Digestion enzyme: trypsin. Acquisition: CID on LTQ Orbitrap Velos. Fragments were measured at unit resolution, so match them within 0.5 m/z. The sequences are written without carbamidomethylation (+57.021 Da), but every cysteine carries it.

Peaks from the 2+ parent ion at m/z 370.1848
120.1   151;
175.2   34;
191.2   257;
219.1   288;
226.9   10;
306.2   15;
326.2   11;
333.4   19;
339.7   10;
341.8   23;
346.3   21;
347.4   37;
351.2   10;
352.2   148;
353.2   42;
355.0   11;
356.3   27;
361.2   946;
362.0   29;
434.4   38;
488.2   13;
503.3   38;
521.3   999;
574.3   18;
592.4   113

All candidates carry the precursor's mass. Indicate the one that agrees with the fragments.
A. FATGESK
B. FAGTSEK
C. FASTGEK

Choice C, FASTGEK. Ion types: b and y; matched: 3 for A, 3 for B and 6 for C.

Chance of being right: 0.98
Annotation:
a2	191.2
b2	219.1
b3	306.2
precursor-H2O(2+)	361.2
y4	434.4
y5-H2O	503.3
y5	521.3
y6	592.4